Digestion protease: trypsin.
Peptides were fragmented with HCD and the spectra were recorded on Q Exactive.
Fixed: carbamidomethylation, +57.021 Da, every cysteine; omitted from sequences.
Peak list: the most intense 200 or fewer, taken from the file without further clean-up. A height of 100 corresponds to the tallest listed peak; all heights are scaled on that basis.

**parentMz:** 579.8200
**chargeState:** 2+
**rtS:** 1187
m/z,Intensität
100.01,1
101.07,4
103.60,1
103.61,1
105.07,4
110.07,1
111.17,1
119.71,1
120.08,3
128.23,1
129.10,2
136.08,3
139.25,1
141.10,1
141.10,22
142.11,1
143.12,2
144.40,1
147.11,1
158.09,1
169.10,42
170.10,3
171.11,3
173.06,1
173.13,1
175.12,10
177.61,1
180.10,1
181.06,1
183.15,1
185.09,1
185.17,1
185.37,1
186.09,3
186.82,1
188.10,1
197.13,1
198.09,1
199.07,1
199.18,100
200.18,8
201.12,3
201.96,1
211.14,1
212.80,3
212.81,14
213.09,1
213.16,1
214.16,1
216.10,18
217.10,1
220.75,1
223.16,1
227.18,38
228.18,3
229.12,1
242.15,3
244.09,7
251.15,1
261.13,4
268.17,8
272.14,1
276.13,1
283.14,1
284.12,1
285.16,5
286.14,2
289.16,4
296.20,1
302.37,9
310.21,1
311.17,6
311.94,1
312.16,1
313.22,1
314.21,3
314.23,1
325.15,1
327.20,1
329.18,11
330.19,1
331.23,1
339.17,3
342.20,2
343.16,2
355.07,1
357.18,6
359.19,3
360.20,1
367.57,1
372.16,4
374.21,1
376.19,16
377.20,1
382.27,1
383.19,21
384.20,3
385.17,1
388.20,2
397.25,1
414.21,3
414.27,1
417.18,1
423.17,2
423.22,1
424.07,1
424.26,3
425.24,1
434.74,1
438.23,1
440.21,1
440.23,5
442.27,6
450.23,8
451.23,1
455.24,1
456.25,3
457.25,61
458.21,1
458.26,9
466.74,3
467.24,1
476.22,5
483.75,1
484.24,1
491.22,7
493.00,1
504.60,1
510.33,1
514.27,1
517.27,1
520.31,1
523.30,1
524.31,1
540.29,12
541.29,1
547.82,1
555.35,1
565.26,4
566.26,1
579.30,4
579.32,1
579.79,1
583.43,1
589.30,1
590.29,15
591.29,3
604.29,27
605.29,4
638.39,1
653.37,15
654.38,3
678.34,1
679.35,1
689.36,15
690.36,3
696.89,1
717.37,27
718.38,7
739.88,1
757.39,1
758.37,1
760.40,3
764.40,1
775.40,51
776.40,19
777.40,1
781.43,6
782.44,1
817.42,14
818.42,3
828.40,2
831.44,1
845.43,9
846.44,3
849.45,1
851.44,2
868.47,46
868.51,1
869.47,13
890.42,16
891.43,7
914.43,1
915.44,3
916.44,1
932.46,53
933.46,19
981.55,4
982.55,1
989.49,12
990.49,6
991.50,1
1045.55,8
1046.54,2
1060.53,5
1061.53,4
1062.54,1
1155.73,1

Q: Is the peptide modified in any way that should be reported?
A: Yes (oxidation on M6).

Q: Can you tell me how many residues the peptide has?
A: A total of 10 residues.

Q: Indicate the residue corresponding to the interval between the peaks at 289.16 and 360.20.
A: Measured gap 71.04 versus residue mass 71.04: a match to alanine (A).

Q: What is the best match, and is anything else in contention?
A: ILSQLM(+15.99)PANR (0.99)

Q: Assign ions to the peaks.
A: 101.07: imm. Q, 141.10: internal PA-CO, 142.11: internal PA-CO iso1, 158.09: y1-NH3, 169.10: internal PA, 170.10: internal PA iso1, 173.13: internal LS-CO, 175.12: y1, 186.09: internal AN, 188.10: internal SQ-CO, 198.09: internal SQ-H2O, 199.18: a2, 200.18: a2 iso1, 201.12: internal LS, 214.16: internal QL-CO, 216.10: internal SQ, 217.10: internal SQ iso1, 227.18: b2, 228.18: b2 iso1, 242.15: internal QL, 261.13: internal LM(+15.99), 272.14: y2-NH3, 289.16: y2, 296.20: b3-H2O, 311.17: internal LSQ-H2O, 314.21: b3, 329.18: internal LSQ, 330.19: internal LSQ iso1, 359.19: y6(2+), 360.20: y3, 414.27: a4, 423.22: y7(2+), 424.26: b4-H2O, 425.24: b4-NH3, 434.74: y8-CH4SO(2+), 440.23: y4-NH3, 442.27: b4, 457.25: y4, 458.26: y4 iso1, 466.74: y8(2+), 467.24: y8(2+) iso1, 476.22: internal SQLM(+15.99), 514.27: y9-H2O(2+), 540.29: y5-CH4SO, 541.29: y5-CH4SO iso1, 547.82: parent-CH4SO(2+), 555.35: b5, 604.29: y5, 605.29: y5 iso1, 638.39: b6-CH4SO, 653.37: y6-CH4SO, 654.38: y6-CH4SO iso1, 717.37: y6, 718.38: y6 iso1, 781.43: b7-H2O, 782.44: b7-H2O iso1, 828.40: y7-NH3, 845.43: y7, 846.44: y7 iso1, 868.47: y8-CH4SO, 869.47: y8-CH4SO iso1, 915.44: y8-NH3, 916.44: y8-NH3 iso1, 932.46: y8, 933.46: y8 iso1, 981.55: y9-CH4SO, 982.55: y9-CH4SO iso1, 1045.55: y9, 1046.54: y9 iso1